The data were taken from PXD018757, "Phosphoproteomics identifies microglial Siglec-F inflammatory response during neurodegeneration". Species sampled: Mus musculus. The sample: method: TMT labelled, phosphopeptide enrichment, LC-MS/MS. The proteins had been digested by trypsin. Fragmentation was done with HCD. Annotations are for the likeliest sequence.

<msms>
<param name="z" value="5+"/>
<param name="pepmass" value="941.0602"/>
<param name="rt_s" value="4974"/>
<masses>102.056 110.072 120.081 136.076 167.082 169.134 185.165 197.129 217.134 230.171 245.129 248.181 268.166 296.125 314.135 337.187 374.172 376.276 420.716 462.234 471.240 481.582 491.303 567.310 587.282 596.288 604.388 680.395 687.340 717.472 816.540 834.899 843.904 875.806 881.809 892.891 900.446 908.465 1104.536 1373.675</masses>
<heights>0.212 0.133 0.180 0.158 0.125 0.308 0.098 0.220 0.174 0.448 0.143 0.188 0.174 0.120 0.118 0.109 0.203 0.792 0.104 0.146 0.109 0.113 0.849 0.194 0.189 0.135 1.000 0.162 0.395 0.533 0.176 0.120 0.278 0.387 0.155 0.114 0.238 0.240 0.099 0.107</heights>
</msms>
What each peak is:
376.276,y1+ +K(tmt)
491.303,y2+ +D
604.388,y3+ +I
717.472,y4+ +I
816.540,y5+ +V
567.310,b3+ +(tmt)-AEH
680.395,b4+ +I
420.716,b5++ +C(cam)
471.240,b6++ +T
1104.536,b7+ +Y
596.288,b8++ +S
892.891,b13++
462.234,b6-H2O++
587.282,b8-H2O++
1373.675,b10-H3PO4+
687.340,b10-H3PO4++
843.904,b13-H3PO4++
900.446,b14-H3PO4++
169.134,internal-PV-CO
197.129,internal-PV
217.134,internal-PF-CO
245.129,internal-PF
268.166,internal-PVA
296.125,internal-PSE-H2O
314.135,internal-PSE
374.172,internal-PFE
102.056,imm E
110.072,imm H
120.081,imm F
136.076,imm Y
230.171,whole tag
Proposed peptide: (tmt)-AEHIC(cam)TYSLS(ph)PSELPVASVEK(tmt)DS(ph)PES(ph)PFEVIIDK(tmt) 50% or (tmt)-AEHIC(cam)TYS(ph)LSPSELPVASVEK(tmt)DS(ph)PES(ph)PFEVIIDK(tmt) 10% or (tmt)-AEHIC(cam)TYSLS(ph)PSELPVAS(ph)VEK(tmt)DSPES(ph)PFEVIIDK(tmt) 10% or (tmt)-AEHIC(cam)TYSLS(ph)PSELPVAS(ph)VEK(tmt)DS(ph)PESPFEVIIDK(tmt) 10% or other 20%
The peaks do not settle the modification site.